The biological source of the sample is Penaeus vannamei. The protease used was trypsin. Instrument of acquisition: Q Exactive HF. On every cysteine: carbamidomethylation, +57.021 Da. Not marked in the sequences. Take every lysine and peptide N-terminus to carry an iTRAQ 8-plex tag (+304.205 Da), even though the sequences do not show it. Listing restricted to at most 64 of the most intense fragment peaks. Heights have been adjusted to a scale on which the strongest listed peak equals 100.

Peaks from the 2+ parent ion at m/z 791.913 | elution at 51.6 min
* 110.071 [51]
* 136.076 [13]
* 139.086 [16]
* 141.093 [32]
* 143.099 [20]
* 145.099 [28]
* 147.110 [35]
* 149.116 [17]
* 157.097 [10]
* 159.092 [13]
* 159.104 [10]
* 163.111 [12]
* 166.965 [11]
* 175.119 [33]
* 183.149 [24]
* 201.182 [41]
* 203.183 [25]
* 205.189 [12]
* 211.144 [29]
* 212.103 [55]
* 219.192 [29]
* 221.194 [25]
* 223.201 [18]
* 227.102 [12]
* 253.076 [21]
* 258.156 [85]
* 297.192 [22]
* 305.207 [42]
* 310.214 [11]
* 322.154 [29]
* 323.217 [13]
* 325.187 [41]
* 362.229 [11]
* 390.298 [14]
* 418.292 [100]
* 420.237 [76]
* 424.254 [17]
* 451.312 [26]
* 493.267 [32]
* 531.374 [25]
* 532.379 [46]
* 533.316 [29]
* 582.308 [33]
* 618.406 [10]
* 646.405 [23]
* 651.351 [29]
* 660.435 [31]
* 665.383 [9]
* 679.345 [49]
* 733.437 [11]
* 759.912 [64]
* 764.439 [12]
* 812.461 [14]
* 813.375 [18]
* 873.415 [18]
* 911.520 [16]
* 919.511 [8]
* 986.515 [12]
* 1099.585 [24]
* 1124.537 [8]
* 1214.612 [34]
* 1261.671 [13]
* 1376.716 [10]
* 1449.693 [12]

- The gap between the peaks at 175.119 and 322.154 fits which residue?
  Gap: 147.035 | Match: methionine (M) with oxidation | Residue mass: 147.035

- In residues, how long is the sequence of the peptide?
  Number of residues: 10.

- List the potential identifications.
  DLISWINDM[Oxidation]R (confidence 99%)

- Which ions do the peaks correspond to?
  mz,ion
175.119,y1+
322.154,y2+
420.237,b1+
533.316,b2+
646.405,b3+
733.437,b4+
919.511,b5+
1261.671,b8+
258.156,y2-CH4SO+
873.415,y7-CH4SO+
1099.585,y9-CH4SO+
618.406,a3+
759.912,precursor-CH4SO++
159.092,imm W